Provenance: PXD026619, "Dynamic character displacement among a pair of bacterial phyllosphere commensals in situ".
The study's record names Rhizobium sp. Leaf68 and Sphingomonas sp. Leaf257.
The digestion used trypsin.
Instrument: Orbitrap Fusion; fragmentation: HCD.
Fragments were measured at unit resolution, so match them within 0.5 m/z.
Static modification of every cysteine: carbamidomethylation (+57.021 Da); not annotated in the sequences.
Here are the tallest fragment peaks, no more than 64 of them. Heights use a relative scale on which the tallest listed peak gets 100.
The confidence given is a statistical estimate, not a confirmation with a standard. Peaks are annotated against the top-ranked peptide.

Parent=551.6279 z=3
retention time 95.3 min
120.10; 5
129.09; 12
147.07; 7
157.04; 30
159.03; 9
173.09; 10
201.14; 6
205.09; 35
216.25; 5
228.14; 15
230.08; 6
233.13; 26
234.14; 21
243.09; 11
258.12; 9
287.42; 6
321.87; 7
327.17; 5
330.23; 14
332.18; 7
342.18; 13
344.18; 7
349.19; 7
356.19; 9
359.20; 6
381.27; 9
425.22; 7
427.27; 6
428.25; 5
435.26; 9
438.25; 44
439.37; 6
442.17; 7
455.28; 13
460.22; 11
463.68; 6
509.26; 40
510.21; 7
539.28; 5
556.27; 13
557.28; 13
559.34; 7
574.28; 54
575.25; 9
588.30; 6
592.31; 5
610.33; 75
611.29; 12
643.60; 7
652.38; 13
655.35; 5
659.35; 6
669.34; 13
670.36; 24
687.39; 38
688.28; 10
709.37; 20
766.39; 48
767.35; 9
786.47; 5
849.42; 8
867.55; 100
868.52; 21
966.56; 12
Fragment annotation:
120.10  immonium F
129.09  y1-H2O
147.07  y1
205.09  a2
233.13  b2
234.14  y2
332.18  b3
381.27  y3
425.22  y9-H2O(2+)
435.26  b8-H2O(2+)
438.25  y4
439.37  y4 13C
442.17  b4-H2O
460.22  b4
509.26  y5
510.21  y5 13C
556.27  b5-H2O
574.28  b5
575.25  b5 13C
588.30  y12-H2O(2+)
592.31  y6-H2O
610.33  y6
611.29  y6 13C
652.38  y13-H2O(2+)
659.35  a6
669.34  b6-H2O
670.36  b6-NH3
687.39  b6
688.28  b6 13C
709.37  y7
766.39  y8
767.35  y8 13C
786.47  b7
849.42  y9-H2O
867.55  y9
868.52  y9 13C
966.56  y10
Match: TMVQNLVTGVTAGFSK
Est. probability: 99%
Mods: none | Mass error: +0.9 ppm | Explained intensity: 76% | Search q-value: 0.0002 | Order not shown by the fragments: T1-M2